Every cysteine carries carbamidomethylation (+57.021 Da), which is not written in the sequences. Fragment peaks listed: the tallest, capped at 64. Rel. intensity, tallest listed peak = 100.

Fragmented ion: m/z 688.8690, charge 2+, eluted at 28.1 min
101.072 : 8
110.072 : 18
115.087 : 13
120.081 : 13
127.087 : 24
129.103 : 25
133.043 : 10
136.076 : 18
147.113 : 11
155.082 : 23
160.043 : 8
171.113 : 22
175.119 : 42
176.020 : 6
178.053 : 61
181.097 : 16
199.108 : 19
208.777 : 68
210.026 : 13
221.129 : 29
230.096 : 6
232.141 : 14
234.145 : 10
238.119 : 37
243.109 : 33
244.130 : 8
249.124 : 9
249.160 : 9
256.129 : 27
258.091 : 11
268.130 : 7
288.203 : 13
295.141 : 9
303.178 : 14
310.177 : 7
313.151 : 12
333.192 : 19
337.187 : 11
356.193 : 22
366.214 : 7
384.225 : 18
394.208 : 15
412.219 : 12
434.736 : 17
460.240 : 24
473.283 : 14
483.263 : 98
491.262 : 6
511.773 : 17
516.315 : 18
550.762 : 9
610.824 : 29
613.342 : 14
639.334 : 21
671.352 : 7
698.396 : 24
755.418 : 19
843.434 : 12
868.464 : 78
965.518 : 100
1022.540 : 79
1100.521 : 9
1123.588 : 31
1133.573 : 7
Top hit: VGPTGPP[Oxidation]GPQGLAGR - probable
Mods: oxidation on P7
Molecular formula: C59H97N19O19
Calculated monoisotopic mass: 1375.7208 Da
Precursor mass error: +1.9 ppm
Precursor neutral mass: 1375.723 Da
Fragment ions:
mz,ion
101.072,Q immonium
127.087,int. GP-CO
129.103,a2+
155.082,int. GP
171.113,int. GL
175.119,y1+
181.097,int. PT-H2O
199.108,int. PT
232.141,y2+
238.119,int. GPT-H2O
256.129,int. GPT
268.130,int. GPP[Oxidation]
303.178,y3+
313.151,int. GPTG
337.187,b4-H2O+
384.225,a5+
394.208,b5-H2O+
412.219,b5+
434.736,y9++
473.283,y5+
483.263,y10++
491.262,b6-H2O+
511.773,y11++
610.824,y13++
639.334,y14++
698.396,y7+
755.418,y8+
868.464,y9+
965.518,y10+
1022.540,y11+
1123.588,y12+

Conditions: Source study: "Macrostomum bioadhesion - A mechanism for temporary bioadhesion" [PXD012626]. Species sampled: Macrostomum lignano. Sample conditions: strain: DV1; material: tail tissue; extract: deglycosylated. The digestion used trypsin. Fragmentation: HCD; instrument: Q Exactive.